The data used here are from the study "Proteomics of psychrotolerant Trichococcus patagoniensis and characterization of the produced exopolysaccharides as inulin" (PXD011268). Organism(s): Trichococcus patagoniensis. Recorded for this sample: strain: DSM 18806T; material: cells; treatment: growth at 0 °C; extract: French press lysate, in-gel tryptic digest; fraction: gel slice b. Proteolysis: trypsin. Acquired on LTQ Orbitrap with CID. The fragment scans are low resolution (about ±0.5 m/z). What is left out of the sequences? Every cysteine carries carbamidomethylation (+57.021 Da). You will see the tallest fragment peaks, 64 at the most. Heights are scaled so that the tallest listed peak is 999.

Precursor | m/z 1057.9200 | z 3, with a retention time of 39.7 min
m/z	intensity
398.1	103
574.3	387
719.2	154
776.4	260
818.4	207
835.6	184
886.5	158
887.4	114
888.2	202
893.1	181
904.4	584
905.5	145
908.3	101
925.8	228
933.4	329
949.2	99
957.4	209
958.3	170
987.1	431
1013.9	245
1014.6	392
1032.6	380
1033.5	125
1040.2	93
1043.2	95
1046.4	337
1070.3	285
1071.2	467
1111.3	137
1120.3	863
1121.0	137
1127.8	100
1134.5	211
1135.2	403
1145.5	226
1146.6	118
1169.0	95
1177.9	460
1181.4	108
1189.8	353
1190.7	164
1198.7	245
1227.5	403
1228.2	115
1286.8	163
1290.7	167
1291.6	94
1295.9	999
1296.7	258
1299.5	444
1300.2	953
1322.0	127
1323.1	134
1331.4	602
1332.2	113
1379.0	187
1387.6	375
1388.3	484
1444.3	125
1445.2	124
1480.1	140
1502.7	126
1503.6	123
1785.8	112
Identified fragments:
574.3	y5+
776.4	y7+
904.4	y8+
1032.6	y9+
1145.5	y10+
1387.6	y12+
1502.7	y13+
908.3	y16++
1120.3	y20++
1177.9	y21++
1227.5	y22++
1295.9	y23++
1331.4	y24++
925.8	y25+++
1444.3	y26++
1480.1	y27++
987.1	y27+++
398.1	b4+
719.2	b7+
818.4	b8+
933.4	b9+
835.6	b16++
893.1	b17++
1134.5	b21++
1198.7	b22++
1299.5	b24++
1286.8	y23-H2O++
1189.8	b22-H2O++
1290.7	b24-H2O++
957.4	b18++ or y26-H2O+++
905.5	y8+ iso1
1033.5	y9+ iso1
1146.6	y10+ iso1
1503.6	y13+ iso1
ID: NVAIIAHVDHGKTTLVDELLKQSDTLNAR - near certain, 99%
Formula: C137H231N41O45 | Calculated monoisotopic mass: 3170.7048 Da | Precursor mass error: +10.5 ppm | Share of listed intensity explained: 61% | Bonds covered: 16 of 28 | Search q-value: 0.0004 | Protein: Large ribosomal subunit assembly factor BipA (bipA, A0A2T5IRC9) | Protein positions: 9-37 | Protein's organism: Trichococcus patagoniensis | Neutral mass: 3170.738 Da | Order not fixed by the main ion series: N1-V2, H10-T13, T14-V16, E18-L19, S23-D24, T25-R29